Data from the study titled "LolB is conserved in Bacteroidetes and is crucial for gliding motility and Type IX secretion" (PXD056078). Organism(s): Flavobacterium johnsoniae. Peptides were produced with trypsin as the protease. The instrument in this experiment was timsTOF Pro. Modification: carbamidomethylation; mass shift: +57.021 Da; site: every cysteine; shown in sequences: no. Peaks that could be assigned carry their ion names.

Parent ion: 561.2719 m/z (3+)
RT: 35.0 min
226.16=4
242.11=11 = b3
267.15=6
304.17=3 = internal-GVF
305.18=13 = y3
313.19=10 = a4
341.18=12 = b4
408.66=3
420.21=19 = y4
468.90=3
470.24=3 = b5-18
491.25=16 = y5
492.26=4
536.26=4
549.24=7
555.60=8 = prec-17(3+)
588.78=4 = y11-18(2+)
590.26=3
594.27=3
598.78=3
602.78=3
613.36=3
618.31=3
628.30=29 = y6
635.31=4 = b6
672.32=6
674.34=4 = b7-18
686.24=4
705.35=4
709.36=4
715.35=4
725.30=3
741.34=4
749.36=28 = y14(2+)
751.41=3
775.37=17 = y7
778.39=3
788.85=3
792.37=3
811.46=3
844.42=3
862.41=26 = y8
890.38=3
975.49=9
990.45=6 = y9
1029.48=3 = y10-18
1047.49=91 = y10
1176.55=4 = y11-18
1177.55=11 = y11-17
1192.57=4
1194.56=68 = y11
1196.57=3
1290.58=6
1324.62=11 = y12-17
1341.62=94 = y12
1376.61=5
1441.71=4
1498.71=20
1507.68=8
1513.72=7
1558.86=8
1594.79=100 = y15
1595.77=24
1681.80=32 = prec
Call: SPGVFFGQSFHAN(deam)GTK (99%)
Molecular formula: C77H108N20O23
Theoretical neutral mass: 1680.7896 Da
Error: +2.5 ppm
Explained intensity: 76%
Species: Flavobacterium johnsoniae
Order not fixed by the main ion series: G14-K16